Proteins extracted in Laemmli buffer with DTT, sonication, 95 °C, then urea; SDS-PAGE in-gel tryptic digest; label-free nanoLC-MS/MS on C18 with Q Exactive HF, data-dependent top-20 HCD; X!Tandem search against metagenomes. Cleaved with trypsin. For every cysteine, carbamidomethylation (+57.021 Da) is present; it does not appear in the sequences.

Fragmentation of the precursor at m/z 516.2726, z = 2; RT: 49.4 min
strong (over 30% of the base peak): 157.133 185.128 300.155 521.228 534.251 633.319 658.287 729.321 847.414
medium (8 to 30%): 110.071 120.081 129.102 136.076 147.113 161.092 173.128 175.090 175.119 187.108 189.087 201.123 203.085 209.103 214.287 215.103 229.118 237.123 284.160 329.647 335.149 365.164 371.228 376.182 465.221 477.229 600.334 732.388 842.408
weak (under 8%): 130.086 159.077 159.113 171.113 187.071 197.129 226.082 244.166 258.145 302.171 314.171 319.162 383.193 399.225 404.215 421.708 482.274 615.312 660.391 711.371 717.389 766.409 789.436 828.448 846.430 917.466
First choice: AIDVVGTGGDK
Match confidence: confident, 99%
Other possibilities: nothing close
Formula: C43H74N12O17
Precursor error: +1.1 ppm
Explained intensity: 50%
Backbone bonds with an ion: 8 of 10
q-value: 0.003
Neutral mass: 1030.531 Da
Matched peaks:
y1-H2O	129.102
y1-NH3	130.086
y1	147.113
a2	157.133
int GT	159.077
b2	185.128
int DV-CO	187.108
int ID-CO	201.123
int DV	215.103
int ID	229.118
int VGT	258.145
b3	300.155
int DVV	314.171
y3	319.162
a4	371.228
y4	376.182
b4	399.225
y5	477.229
y6	534.251
y7-H2O	615.312
y7	633.319
y8	732.388
y9	847.414